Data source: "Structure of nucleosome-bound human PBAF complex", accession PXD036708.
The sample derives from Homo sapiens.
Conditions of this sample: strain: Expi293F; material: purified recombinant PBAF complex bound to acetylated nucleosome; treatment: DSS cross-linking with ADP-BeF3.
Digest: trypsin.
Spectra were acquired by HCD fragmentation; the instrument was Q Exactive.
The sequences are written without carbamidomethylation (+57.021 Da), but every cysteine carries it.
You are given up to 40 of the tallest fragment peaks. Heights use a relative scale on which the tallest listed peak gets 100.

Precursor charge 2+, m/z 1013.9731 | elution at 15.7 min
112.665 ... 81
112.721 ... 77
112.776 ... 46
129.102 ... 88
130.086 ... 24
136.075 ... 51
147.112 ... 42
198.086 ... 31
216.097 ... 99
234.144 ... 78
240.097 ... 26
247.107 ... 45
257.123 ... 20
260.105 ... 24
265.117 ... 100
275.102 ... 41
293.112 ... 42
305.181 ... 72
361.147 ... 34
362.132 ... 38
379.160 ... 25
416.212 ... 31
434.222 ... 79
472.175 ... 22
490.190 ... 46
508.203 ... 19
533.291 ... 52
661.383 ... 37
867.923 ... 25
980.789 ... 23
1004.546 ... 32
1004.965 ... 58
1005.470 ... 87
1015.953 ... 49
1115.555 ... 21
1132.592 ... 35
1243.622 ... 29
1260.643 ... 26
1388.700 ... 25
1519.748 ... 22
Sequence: EYSQMQQQNTQKVEASK, near certain
Precursor mass error: -5.4 ppm
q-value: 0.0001
Protein's organism: Homo sapiens
Measured neutral mass: 2025.932 Da
Order not fixed by the main ion series: E1-Y2, S3-Q4, Q8-Q11
Identified fragments:
y(1) 147.11
y(2) 234.14
y(3) 305.18
y(4) 434.22
y(5) 533.29
y(6) 661.38
y(10) 1132.59
y(11) 1260.64
y(12) 1388.70
y(13) 1519.75
y(15)^2+ 867.92
b(2) 293.11
b(4) 508.20
y(1)-18 129.10
y(1)-17 130.09
y(4)-18 416.21
y(10)-17 1115.56
y(11)-17 1243.62
b(2)-18 275.10
b(3)-18 362.13
b(4)-18 490.19
a(2) 265.12
prec-18^2+ 1004.97
prec-17^2+ 1005.47
internal SQ-18 198.09
internal SQ 216.10
internal QQ 257.12
internal QM 260.11
internal YSQ-18 361.15
internal YSQ 379.16
Y immonium 136.08